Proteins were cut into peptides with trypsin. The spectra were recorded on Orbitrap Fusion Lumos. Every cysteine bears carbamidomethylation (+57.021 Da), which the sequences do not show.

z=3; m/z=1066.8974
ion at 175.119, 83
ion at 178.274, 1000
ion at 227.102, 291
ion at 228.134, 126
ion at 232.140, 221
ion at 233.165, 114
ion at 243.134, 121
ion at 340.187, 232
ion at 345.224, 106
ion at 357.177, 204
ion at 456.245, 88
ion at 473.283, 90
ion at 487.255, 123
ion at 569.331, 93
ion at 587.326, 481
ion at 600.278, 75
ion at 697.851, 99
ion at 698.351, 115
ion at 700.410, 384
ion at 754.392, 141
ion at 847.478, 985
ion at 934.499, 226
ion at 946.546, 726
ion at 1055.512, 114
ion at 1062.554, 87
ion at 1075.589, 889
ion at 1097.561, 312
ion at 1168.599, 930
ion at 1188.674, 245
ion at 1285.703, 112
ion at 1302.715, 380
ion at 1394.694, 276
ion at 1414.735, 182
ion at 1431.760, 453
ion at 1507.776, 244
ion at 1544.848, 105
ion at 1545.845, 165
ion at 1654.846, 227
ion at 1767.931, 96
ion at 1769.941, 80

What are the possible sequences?
INLDILHDYAPELFIENLEVFINQIGR
Posterior probability: 99%

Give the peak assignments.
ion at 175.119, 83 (y(1))
ion at 178.274, 1000 (?)
ion at 227.102, 291 (int. PE)
ion at 228.134, 126 (b(2))
ion at 232.140, 221 (y(2))
ion at 233.165, 114 (?)
ion at 243.134, 121 (int. EL)
ion at 340.187, 232 (int. PEL)
ion at 345.224, 106 (y(3))
ion at 357.177, 204 (int. IEN)
ion at 456.245, 88 (b(4))
ion at 473.283, 90 (y(4))
ion at 487.255, 123 (int. PELF)
ion at 569.331, 93 (b(5))
ion at 587.326, 481 (y(5))
ion at 600.278, 75 (?)
ion at 697.851, 99 (b(12)^2+)
ion at 698.351, 115 (b(12)^2+ 13C)
ion at 700.410, 384 (y(6))
ion at 754.392, 141 (b(13)^2+)
ion at 847.478, 985 (y(7))
ion at 934.499, 226 (b(8))
ion at 946.546, 726 (y(8))
ion at 1055.512, 114 (?)
ion at 1062.554, 87 (b(18)^2+)
ion at 1075.589, 889 (y(9))
ion at 1097.561, 312 (b(9))
ion at 1168.599, 930 (b(10))
ion at 1188.674, 245 (y(10))
ion at 1285.703, 112 (?)
ion at 1302.715, 380 (y(11))
ion at 1394.694, 276 (b(12))
ion at 1414.735, 182 (y(12)-17)
ion at 1431.760, 453 (y(12))
ion at 1507.776, 244 (b(13))
ion at 1544.848, 105 (y(13))
ion at 1545.845, 165 (y(13) 13C)
ion at 1654.846, 227 (b(14))
ion at 1767.931, 96 (b(15))
ion at 1769.941, 80 (?)

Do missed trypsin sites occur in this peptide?
No missed cleavages.

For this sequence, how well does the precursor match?
The m/z should be 1066.8993 in theory, so the error is -1.8 ppm.

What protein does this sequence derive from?
Elongator complex protein 1 (IKI3, Q06706), residues 770 to 796.